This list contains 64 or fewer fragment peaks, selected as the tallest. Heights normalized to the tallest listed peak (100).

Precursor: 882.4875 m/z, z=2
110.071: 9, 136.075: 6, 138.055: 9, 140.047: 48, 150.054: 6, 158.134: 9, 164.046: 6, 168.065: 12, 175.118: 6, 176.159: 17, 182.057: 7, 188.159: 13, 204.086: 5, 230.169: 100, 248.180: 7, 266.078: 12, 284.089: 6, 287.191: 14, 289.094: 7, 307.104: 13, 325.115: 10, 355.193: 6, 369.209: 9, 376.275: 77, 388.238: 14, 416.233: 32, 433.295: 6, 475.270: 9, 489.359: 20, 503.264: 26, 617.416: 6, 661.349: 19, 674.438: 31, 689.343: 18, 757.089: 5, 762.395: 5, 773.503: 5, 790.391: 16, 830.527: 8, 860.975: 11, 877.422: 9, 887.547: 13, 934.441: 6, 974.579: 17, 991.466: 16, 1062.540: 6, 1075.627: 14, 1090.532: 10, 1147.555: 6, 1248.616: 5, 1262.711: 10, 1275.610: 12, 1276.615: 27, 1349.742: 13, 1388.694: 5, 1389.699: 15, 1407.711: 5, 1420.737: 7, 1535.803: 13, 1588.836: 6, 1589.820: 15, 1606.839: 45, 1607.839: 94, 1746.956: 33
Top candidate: (+229.16)-GESWTSGGVGQIK(+229.16) - 99%
Mods: a TMT 6/10/11-plex tag on the N-terminus and a TMT 6/10/11-plex tag on K13; Molecular formula: C72[13C]8H128N18[15N]2O24; Monoisotopic mass: 1762.9619 Da; Cleavages seen: 12 of 12; From protein: Collagen IV NC1 domain-containing protein (V9GW22); Position in protein: 695-707; Precursor neutral mass: 1762.960 Da
Assignments: 376.275 is y(1)+; 489.359 is y(2)+; 617.416 is y(3)+; 674.438 is y(4)+; 773.503 is y(5)+; 830.527 is y(6)+; 887.547 is y(7)+; 974.579 is y(8)+; 1075.627 is y(9)+; 287.191 is b(1)+; 416.233 is b(2)+; 503.264 is b(3)+; 689.343 is b(4)+; 790.391 is b(5)+; 877.422 is b(6)+; 934.441 is b(7)+; 991.466 is b(8)+; 1090.532 is b(9)+; 1147.555 is b(10)+; 1275.610 is b(11)+; 1388.694 is b(12)+; 388.238 is a(2)+; 475.270 is a(3)+; 661.349 is a(4)+; 762.395 is a(5)+; 1062.540 is a(9)+; 230.169 is whole tag

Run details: Organism of origin: Nematostella vectensis. Experimental condition: material: decellularized mesoglea (extracellular matrix). Enzyme: trypsin. Instrument used: Q Exactive.